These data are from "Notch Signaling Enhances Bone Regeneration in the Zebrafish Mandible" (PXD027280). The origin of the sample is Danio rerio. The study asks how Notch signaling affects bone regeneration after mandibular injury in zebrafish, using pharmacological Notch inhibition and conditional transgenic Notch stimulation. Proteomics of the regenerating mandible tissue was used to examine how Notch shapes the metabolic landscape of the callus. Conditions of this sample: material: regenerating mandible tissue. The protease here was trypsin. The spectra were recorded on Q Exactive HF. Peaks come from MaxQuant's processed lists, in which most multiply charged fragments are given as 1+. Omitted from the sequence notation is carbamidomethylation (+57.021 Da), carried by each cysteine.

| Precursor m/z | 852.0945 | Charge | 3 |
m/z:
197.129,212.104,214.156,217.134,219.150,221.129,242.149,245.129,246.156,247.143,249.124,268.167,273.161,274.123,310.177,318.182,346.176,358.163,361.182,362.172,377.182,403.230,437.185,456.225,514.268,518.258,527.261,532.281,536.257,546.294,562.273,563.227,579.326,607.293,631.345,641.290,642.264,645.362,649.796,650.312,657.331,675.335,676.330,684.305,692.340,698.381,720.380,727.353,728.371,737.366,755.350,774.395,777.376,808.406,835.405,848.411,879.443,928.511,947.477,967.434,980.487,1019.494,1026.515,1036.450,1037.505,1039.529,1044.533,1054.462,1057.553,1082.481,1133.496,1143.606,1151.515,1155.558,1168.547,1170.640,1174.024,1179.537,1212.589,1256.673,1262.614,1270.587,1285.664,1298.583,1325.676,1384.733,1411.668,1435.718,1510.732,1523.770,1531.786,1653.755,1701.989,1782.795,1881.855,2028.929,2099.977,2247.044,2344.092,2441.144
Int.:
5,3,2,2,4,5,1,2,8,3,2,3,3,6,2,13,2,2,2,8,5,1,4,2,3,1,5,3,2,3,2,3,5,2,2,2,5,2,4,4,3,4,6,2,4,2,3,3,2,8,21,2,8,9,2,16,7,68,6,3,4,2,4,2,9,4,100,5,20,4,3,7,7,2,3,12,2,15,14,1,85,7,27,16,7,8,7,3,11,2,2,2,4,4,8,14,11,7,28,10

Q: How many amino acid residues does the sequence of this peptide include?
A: It contains 23 residues.

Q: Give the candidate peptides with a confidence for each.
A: FNNEHIPDSPFIVPVATLSDDAR
ID confidence: high, 99%

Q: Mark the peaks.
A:
* 1044.533 = y10
* 755.350 = b6
* 848.411 = y8
* 1298.583 = b11
* 1510.732 = b13
* 246.156 = y2
* 777.376 = y7
* 1143.606 = y11
* 1151.515 = b10
* 1270.587 = a11
* 1411.668 = b12
* 676.330 = y6
* 947.477 = y9
* 1054.462 = b9
* 642.264 = b5
* 649.796 = b11++
* 1026.515 = y10-H2O
* 1133.496 = b10-H2O
* 268.167 = internal-PVA
* 727.353 = a6
* 967.434 = b8
* 361.182 = y3
* 1036.450 = b9-H2O